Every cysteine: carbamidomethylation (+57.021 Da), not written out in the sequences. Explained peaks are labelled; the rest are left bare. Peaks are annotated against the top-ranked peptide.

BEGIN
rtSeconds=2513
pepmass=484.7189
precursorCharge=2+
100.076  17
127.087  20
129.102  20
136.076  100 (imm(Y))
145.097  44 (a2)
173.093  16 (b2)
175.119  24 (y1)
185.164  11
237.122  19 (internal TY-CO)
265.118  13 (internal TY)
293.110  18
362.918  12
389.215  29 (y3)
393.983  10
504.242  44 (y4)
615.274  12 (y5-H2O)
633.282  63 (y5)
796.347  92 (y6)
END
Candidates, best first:
* ATYEDVDR 99%
Chemical formula: C40H61N11O17 | Calculated monoisotopic mass: 967.4247 Da | Intensity explained: 81% | Cleavages seen: 5 of 7 | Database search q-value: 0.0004 | Organism: Saccharomyces cerevisiae | Residues the ladder does not order: A1-T2, V6-D7

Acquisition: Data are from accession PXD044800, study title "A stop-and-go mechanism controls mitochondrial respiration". Biological source: Saccharomyces cerevisiae. Sample conditions: material: mitochondria. The protein sample was treated with trypsin for digestion. The data come from Orbitrap Exploris 480.